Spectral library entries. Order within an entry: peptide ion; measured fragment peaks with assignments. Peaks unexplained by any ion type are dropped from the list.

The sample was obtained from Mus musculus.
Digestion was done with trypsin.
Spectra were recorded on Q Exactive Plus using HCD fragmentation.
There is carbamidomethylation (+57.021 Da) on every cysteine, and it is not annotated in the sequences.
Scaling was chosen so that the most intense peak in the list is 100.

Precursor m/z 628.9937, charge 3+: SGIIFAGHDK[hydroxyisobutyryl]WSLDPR
110.072	4	H immonium
117.066	1	a(2)
120.081	4	F immonium
145.060	2	b(2)
158.092	1	y(1)-NH3
159.091	3	W immonium
167.093	2	int GH-CO
175.119	10	y(1)
195.088	2	int GH
199.180	2	int II-CO
201.124	1	int SL
227.176	1	int II
230.150	1	a(3)
233.165	3	int IF-CO
253.093	1	int HD
254.162	2	y(2)-H2O
255.146	5	y(2)-NH3
258.145	13	b(3)
261.161	2	int IF
272.172	100	y(2)
310.117	1	int GHD
371.231	1	b(4)
381.153	2	int AGHD
413.196	1	int FAGH
524.249	1	int GHDK[hydroxyisobutyryl]
587.318	3	y(5)
684.342	1	y(11)++
773.398	3	y(6)
987.531	2	y(7)
1102.552	3	y(8)
P(correct): 0.90

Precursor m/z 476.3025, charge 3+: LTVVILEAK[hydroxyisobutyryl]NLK
102.055	23	E immonium
129.103	19	y(1)-H2O
130.087	11	y(1)-NH3
147.113	25	y(1)
171.150	19	int VV-CO
173.129	19	int TV-CO
185.165	12	int VI-CO
187.145	33	a(2)
197.129	24	b(2)-H2O
199.145	17	int VV
199.181	9	int IL-CO
201.124	25	int TV
213.160	13	int VI
215.139	30	b(2)
227.177	9	int IL
243.134	13	int LE
260.198	15	y(2)
286.177	17	y(4)-NH3++
296.197	100	b(3)-H2O
300.192	24	int TVV
312.230	6	int VVI
314.208	31	b(3)
329.183	17	int K[hydroxyisobutyryl]N
357.216	14	y(3)-NH3
374.241	34	y(3)
385.283	25	a(4)
395.267	12	b(4)-H2O
400.220	21	int AK[hydroxyisobutyryl]N
413.277	56	b(4)
415.220	13	int EAK[hydroxyisobutyryl]
442.265	8	y(7)-H2O++
508.351	11	b(5)-H2O
513.305	5	int AK[hydroxyisobutyryl]NL
526.364	11	b(5)
588.374	33	y(4)
659.410	57	y(5)
770.445	26	y(6)-H2O
788.453	53	y(6)
901.538	20	y(7)
1014.624	8	y(8)
P(correct): 0.90

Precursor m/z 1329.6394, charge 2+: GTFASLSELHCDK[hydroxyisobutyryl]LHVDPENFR
110.071	5	H immonium
120.081	11	F immonium
175.119	5	y(1)
227.104	1	int PE
251.150	2	int LH
262.119	1	int NF
288.133	8	b(3)-H2O
306.147	4	b(3)
322.187	2	y(2)
341.146	3	int PEN
352.162	1	int HVD
377.183	3	b(4)
419.202	3	y(3)-NH3
436.230	7	y(3)
446.205	1	b(5)-H2O
464.214	2	b(5)
490.200	1	int CDK[hydroxyisobutyryl]
559.286	2	b(6)-H2O
565.275	1	y(4)
627.253	2	int HCDK[hydroxyisobutyryl]
645.298	5	y(5)-NH3
662.328	100	y(5)
760.324	1	y(6)-NH3
777.353	7	y(6)
876.424	3	y(7)
876.911	2	y(13)++
933.457	1	y(14)++
933.965	2	y(14)++ M+1
1013.486	10	y(8)
1025.501	1	b(10)-H2O
1043.521	2	b(10)
1126.565	3	y(9)
1127.565	3	y(9) M+1
1318.583	2	b(12)
1321.126	2	p-NH3++
1340.692	3	y(10)
1455.734	2	y(11)
1532.708	2	b(13)
1615.756	2	y(12)
P(correct): 0.90

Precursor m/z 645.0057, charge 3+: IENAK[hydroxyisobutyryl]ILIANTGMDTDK
129.102	51	y(1)-H2O
130.086	28	y(1)-NH3
147.113	70	y(1)
215.139	40	a(2)
243.134	36	b(2)
357.178	22	b(3)
363.189	42	y(3)
400.219	57	a(4)
428.217	44	b(4)
478.215	24	y(4)
513.306	29	int NAK[hydroxyisobutyryl]I
624.344	31	b(5)-H2O
625.323	26	b(5)-NH3
642.349	91	b(5)
666.270	100	y(6)
738.409	35	b(6)-NH3
755.436	64	b(6)
767.323	33	y(7)
864.348	34	y(8)-NH3
868.516	30	b(7)
881.370	54	y(8)
935.383	33	y(9)-NH3
952.409	67	y(9)
1065.500	37	y(10)
P(correct): 0.90

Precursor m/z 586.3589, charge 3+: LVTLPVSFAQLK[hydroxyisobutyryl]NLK
120.081	97	F immonium
129.102	11	y(1)-H2O
130.087	8	y(1)-NH3
147.113	15	y(1)
169.134	72	int PV-CO
185.165	100	a(2)
187.145	50	int TL-CO
197.129	38	int PV
200.104	11	int AQ
207.114	18	int SF-CO
211.145	5	int LP
213.160	48	b(2)
215.140	10	int TL
235.108	10	int SF
260.198	13	y(2)
266.151	21	int PVS-H2O
284.161	32	int PVS
296.197	41	b(3)-H2O
310.212	8	int LPV
314.208	35	b(3)
328.224	12	int LK[hydroxyisobutyryl]
329.183	14	int K[hydroxyisobutyryl]N
357.215	8	y(3)-NH3
374.241	40	y(3)
397.245	7	int LPVS
399.301	7	a(4)
409.282	21	b(4)-H2O
411.260	6	int VTLP
427.293	13	b(4)
431.230	8	int PVSF
442.266	19	y(7)-NH3++
502.268	8	int PVSFA
524.345	5	b(5)
571.342	5	y(4)-NH3
588.374	58	y(4)
630.328	9	int PVSFAQ
665.890	9	y(11)++
666.391	9	y(11)++ M+1
692.438	10	b(7)-H2O
701.459	48	y(5)
812.493	27	y(6)-NH3
829.518	36	y(6)
883.532	8	y(7)-NH3
900.553	43	y(7)
1047.623	16	y(8)
1117.621	9	y(9)-NH3
1134.656	53	y(9)
1233.721	10	y(10)
1330.782	11	y(11)
P(correct): 0.90